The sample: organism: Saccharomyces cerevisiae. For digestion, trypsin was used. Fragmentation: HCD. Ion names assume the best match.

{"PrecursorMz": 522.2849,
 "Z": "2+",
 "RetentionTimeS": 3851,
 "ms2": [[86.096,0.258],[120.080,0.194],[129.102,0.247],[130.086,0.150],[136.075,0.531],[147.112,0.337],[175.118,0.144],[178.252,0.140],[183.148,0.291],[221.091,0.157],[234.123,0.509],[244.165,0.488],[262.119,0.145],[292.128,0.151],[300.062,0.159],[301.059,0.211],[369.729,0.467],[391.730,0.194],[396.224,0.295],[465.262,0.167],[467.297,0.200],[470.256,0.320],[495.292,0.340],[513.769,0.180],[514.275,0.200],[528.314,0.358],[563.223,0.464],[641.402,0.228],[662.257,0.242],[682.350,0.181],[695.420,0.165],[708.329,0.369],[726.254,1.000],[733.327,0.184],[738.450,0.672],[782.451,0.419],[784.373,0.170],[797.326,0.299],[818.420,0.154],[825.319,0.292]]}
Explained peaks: 147.112 y1+ | 695.420 y6+ | 782.451 y7+ | 391.730 y7++ | 465.262 y8++ | 262.119 b2+ | 784.373 b7+ | 129.102 y1-H2O+ | 130.086 y1-NH3+ | 234.123 a2+ | 513.769 precursor-NH3++ | 86.096 imm L/I | 120.080 imm F | 514.275 precursor-NH3++ isotope
Peptide: NFSHNLALK
Estimated probability: 99%
Theoretical neutral mass: 1042.5560 Da; Precursor error: -0.7 ppm; Intensity explained: 29%; Cleavages seen: 5 of 8; Precursor neutral mass: 1042.555 Da; Residues whose order the peaks leave open: H4-A7